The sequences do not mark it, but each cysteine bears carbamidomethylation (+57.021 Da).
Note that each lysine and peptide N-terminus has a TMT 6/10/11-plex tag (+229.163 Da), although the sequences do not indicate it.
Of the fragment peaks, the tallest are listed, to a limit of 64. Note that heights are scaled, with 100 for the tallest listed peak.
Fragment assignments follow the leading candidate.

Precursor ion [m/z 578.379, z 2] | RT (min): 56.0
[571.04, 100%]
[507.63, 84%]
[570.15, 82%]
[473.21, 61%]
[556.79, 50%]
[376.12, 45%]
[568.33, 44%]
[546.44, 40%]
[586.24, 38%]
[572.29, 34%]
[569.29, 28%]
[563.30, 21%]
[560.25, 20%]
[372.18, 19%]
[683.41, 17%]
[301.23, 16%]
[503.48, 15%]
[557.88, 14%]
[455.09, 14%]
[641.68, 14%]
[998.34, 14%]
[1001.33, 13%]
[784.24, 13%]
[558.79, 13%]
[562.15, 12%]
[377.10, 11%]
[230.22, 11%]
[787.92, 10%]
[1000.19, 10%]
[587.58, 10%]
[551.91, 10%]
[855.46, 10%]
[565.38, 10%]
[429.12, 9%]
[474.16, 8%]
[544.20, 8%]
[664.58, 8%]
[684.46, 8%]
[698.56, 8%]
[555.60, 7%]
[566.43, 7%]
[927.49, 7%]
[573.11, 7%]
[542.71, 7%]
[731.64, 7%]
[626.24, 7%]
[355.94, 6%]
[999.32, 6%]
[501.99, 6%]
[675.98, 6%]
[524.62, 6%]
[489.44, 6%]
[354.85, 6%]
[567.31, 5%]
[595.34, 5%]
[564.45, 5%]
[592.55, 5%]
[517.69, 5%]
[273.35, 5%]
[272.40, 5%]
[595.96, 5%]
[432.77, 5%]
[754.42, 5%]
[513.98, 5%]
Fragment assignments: 376.12 (y(1)) | 570.15 (y(3)) | 784.24 (y(5)) | 855.46 (y(6)) | 301.23 (b(1)) | 372.18 (b(2)) | 586.24 (b(4)) | 568.33 (b(4)-H2O) | 455.09 (b(3)-H2O or y(2)-H2O) | 473.21 (y(2) or b(3)) | 683.41 (y(4) or b(5)) | 377.10 (y(1) isotope)
Match: AATLPPK
Posterior probability: 95%
Modified residues: only the fixed ones; Elemental formula: C48[13C]8H96N10[15N]2O13; Theoretical neutral mass: 1154.7429 Da; Cleavages seen: 4 of 6; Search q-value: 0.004; From protein: Semaphorin-4D (Sema4d, O09126); Taxon: Mus musculus; Residues the ladder does not order: T3-L4

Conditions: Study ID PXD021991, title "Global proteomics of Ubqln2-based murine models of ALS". The study covers Homo sapiens and Mus musculus. Sample conditions: material: hippocampus; tmt channels: Ubqln2 knockout and wild type littermates mixed; method: TMT10-plex SPS-MS3, Orbitrap Fusion; fraction: 9. The protease used was trypsin. Fragmentation | CID. The fragment scans are low resolution (about ±0.5 m/z).